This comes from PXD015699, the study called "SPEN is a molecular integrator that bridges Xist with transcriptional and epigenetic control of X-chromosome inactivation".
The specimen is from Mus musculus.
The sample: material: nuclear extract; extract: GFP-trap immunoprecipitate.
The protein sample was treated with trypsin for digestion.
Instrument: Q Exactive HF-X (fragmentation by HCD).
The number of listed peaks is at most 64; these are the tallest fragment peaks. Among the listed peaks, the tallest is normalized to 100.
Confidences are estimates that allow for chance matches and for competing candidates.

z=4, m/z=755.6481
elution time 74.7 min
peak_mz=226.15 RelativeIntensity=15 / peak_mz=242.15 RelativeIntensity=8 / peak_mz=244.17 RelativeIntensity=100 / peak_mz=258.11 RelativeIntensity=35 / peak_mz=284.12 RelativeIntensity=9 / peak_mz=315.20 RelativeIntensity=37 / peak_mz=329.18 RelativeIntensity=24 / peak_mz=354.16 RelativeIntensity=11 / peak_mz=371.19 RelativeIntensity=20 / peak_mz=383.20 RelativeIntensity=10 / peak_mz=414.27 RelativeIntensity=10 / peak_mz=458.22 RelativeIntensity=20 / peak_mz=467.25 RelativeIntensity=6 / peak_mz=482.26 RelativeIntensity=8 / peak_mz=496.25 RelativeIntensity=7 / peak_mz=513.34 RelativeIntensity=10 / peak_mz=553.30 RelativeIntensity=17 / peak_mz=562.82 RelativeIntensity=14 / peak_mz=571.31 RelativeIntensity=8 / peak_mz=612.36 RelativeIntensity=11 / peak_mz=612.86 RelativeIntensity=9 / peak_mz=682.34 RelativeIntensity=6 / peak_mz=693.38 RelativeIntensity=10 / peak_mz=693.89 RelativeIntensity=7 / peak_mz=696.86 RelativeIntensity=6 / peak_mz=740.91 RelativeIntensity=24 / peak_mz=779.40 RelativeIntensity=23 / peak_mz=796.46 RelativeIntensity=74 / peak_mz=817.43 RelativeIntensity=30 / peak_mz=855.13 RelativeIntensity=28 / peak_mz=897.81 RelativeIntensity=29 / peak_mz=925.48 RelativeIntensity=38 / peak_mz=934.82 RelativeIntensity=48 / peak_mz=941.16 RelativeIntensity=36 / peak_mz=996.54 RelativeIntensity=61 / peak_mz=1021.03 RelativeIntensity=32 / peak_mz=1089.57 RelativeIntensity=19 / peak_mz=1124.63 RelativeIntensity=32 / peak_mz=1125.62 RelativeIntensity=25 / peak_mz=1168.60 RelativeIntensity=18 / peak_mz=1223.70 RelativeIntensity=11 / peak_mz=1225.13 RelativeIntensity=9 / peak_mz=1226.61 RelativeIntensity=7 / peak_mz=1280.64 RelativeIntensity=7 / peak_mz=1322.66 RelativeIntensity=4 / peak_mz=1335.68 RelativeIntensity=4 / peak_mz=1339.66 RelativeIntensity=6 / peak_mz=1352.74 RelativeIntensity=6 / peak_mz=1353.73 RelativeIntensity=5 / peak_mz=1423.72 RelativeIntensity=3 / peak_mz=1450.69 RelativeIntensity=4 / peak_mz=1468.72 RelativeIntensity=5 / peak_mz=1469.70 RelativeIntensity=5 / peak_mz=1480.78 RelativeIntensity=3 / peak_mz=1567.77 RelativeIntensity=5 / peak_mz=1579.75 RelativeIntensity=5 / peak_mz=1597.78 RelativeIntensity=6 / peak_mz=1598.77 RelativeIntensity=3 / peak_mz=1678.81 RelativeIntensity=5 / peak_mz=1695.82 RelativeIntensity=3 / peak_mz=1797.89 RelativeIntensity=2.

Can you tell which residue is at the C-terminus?
Lysine [K].

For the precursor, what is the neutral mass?
With 1.00728 as the proton mass, (m/z − 1.00728) × 4 = 3018.563 Da.

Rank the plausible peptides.
#1 SLQELLSAHSLSSWGAEVKAEPGEVVAPK, 0.99

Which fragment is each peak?
244.17	y2
796.46	y8
996.54	y10
925.48	y9
315.20	y3
258.11	QE internal
1124.63	y11
1021.03	y20++
897.81	y26+++
740.91	y15++
329.18	b3
779.40	y23+++
371.19	LQE internal
458.22	b4
1089.57	y21++
1168.60	y23++
553.30	b5-H2O
226.15	y2-H2O
562.82	y11++
612.36	y12++
1223.70	y12
383.20	PGEV internal
513.34	y5
414.27	y4
284.12	EPG internal
1225.13	y24++
242.15	LQ internal
482.26	PGEVV internal
571.31	b5
1352.74	y13
1335.68	b13-H2O

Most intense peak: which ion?
Assignment for m/z 244.17: y2, i.e. the last 2 residues (PK), charge 1+.

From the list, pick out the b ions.
b3, b4 and b5.

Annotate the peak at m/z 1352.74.
The signal at m/z 1352.74 is annotated y13: the last 13 residues (EVKAEPGEVVAPK), charge 1+.